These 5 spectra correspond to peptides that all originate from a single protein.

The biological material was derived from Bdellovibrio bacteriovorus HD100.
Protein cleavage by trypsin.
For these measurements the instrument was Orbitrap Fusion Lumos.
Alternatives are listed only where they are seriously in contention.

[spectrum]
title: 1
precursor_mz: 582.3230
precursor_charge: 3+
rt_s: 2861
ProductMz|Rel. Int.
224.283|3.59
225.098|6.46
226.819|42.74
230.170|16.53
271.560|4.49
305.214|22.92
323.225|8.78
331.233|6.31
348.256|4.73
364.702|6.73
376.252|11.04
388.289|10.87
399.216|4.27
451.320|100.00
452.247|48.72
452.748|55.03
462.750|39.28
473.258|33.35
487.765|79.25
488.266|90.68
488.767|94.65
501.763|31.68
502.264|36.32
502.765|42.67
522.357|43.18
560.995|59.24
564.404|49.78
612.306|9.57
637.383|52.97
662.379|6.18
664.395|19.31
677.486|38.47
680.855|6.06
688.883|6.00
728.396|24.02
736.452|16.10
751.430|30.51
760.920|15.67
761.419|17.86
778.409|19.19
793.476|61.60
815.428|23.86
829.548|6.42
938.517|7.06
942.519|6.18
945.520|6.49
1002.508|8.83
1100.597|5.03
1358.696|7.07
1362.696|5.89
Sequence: (tmtpro)-YLM(ox)SHGVDAK(tmtpro), high, 99%
Explained peaks:
- tag ion, 305.214
- y1, 451.320
- y2, 522.357
- b8++, 612.306
- y3, 637.383
- b3-CH4SO, 664.395
- b3, 728.396
- y4, 736.452
- b4-CH4SO, 751.430
- y5, 793.476
- b4, 815.428
- y8-CH4SO, 1100.597

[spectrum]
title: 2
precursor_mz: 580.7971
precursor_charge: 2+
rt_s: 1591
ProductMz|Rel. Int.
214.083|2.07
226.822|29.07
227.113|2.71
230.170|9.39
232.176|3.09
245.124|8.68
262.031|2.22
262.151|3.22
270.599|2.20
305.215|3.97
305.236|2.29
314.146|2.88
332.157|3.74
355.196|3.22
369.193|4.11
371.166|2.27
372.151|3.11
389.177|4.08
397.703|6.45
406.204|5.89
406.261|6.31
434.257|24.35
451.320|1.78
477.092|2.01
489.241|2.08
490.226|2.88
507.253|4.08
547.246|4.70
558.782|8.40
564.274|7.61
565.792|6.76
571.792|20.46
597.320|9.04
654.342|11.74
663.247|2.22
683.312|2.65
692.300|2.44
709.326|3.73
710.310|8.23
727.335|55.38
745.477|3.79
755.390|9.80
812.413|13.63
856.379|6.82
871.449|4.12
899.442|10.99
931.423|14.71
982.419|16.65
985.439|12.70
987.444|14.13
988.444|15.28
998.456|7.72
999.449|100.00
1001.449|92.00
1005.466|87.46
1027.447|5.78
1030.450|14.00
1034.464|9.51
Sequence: (tmtpro)-EYGTGSSR, high, 99%
Explained peaks:
- y2-NH3, 245.124
- y2, 262.151
- tag ion, 305.215
- y3-NH3, 332.157
- y4-NH3, 389.177
- y4, 406.204
- a1, 406.261
- b1, 434.257
- y5-H2O, 489.241
- y5-NH3, 490.226
- y5, 507.253
- y6-NH3, 547.246
- y6, 564.274
- p-H2O++, 571.792
- b2, 597.320
- b3, 654.342
- y7-H2O, 709.326
- y7-NH3, 710.310
- y7, 727.335
- b4, 755.390
- b5, 812.413
- a6, 871.449
- b6, 899.442

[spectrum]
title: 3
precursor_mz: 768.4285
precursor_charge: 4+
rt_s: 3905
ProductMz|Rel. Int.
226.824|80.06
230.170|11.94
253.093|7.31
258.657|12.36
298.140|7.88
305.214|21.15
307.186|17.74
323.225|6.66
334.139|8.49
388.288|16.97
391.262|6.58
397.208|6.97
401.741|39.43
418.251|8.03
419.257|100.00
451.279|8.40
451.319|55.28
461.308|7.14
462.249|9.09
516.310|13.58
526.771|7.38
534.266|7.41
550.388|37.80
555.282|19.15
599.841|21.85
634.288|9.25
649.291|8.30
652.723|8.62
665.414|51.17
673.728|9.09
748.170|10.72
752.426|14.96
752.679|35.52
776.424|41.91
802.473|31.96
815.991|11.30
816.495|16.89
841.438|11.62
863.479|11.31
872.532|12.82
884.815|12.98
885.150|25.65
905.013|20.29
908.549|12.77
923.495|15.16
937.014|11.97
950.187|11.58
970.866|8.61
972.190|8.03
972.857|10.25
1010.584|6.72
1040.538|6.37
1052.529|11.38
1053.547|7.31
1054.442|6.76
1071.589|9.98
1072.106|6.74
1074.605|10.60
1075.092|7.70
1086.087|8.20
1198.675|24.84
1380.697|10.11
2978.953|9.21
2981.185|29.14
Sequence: (tmtpro)-NPPYFEGM(ox)ALK(tmtpro)PEAVHDVK(tmtpro), high, 99%
Explained peaks:
- internal HD, 253.093
- internal PEA, 298.140
- tag ion, 305.214
- internal FEG, 334.139
- a1, 391.262
- internal PEAV, 397.208
- y4++, 401.741
- b1, 419.257
- y5++, 451.279
- y1, 451.319
- b2, 516.310
- internal PEAVH, 534.266
- y2, 550.388
- y8++, 599.841
- internal PPYFE, 634.288
- internal PEAVHD, 649.291
- y3, 665.414
- y13+++, 673.728
- p-CH4SO++++, 752.426
- p-CH4SO++++ 13C, 752.679
- b4, 776.424
- y4, 802.473
- y9++, 815.991
- y9++ 13C, 816.495
- y10++, 872.532
- y18+++, 884.815
- y18+++ 13C, 885.150
- b5, 923.495
- b11++, 937.014
- b6, 1052.529
- y14++, 1074.605
- y8, 1198.675

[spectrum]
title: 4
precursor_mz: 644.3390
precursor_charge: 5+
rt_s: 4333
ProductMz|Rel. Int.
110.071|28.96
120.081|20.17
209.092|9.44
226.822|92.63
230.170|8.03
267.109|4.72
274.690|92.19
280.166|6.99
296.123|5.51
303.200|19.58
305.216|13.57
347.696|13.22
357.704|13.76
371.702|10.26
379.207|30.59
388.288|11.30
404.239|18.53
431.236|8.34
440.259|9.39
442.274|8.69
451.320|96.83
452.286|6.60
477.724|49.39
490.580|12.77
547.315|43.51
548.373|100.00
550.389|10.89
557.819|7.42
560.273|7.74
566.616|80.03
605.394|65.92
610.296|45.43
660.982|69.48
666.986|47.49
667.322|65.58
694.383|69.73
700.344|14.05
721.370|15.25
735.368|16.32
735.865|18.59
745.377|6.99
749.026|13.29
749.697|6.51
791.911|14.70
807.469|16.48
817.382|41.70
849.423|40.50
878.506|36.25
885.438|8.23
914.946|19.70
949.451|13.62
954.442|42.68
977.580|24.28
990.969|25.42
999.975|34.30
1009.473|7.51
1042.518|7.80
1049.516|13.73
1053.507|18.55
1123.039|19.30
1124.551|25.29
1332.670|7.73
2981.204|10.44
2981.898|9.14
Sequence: (tmtpro)-HYHFNDTLHLDMSTVEPSLAGPK(tmtpro), high, 99%
Explained peaks:
- immonium H, 110.071
- immonium F, 120.081
- y2++, 274.690
- y3++, 303.200
- tag ion, 305.216
- b3++, 371.702
- b1, 442.274
- y1, 451.320
- b9+++, 490.580
- y2, 548.373
- b11+++, 566.616
- y3, 605.394
- b7++, 610.296
- b9++, 735.368
- b9++ 13C, 735.865
- b16+++, 749.026
- b10++, 791.911
- b11++, 849.423
- b12++, 914.946
- b13-H2O++, 949.451
- b14-H2O++, 999.975
- b15-H2O++, 1049.516
- b16++, 1123.039
- b8, 1332.670

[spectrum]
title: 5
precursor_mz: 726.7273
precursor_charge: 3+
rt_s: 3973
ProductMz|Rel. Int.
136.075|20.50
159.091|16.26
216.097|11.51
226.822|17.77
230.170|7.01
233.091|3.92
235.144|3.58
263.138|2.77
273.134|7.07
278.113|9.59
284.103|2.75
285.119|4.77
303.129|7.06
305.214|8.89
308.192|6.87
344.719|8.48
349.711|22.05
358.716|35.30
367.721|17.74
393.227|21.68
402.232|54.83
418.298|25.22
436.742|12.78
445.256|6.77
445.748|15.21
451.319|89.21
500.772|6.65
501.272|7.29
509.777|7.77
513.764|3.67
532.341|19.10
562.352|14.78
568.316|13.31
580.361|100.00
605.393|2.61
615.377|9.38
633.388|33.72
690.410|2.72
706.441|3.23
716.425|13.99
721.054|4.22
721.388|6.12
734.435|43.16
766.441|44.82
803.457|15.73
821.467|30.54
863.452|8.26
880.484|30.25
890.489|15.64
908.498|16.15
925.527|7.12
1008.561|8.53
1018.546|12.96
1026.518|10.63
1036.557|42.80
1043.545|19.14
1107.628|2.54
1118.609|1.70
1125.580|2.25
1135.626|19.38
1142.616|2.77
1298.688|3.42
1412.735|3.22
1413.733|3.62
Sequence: (tmtpro)-INTTSSQVYNWEK(tmtpro), high, 99%
Explained peaks:
- immonium Y, 136.075
- immonium W, 159.091
- internal NT, 216.097
- internal VY-CO, 235.144
- internal VY, 263.138
- internal YN, 278.113
- internal SSQ-H2O, 285.119
- internal SSQ, 303.129
- tag ion, 305.214
- b1, 418.298
- y1, 451.319
- y5-NH3++, 513.764
- b2, 532.341
- y2-H2O, 562.352
- y2, 580.361
- a3, 605.393
- b3-H2O, 615.377
- b3, 633.388
- a4, 706.441
- b4-H2O, 716.425
- p-NH3+++, 721.054
- p-NH3+++ 13C, 721.388
- b4, 734.435
- y3, 766.441
- b5-H2O, 803.457
- b5, 821.467
- y4-NH3, 863.452
- y4, 880.484
- b6-H2O, 890.489
- b6, 908.498
- a7, 1008.561
- b7-H2O, 1018.546
- y5-NH3, 1026.518
- b7, 1036.557
- y5, 1043.545
- a8, 1107.628
- b8-NH3, 1118.609
- y6-NH3, 1125.580
- b8, 1135.626
- y6, 1142.616
- b9, 1298.688
- b10, 1412.735
- b10 13C, 1413.733

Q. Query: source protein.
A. Aconitate hydratase (acnA, Q6MIH9).

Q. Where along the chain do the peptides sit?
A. HYHFNDTLHLDMSTVEPSLAGPK (357-379), INTTSSQVYNWEK (627-639), NPPYFEGMALKPEAVHDVK (645-663), YLMSHGVDAK (695-704), EYGTGSSR (774-781).

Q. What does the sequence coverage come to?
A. The peptides include 73 of the 894 residues of the protein (8%).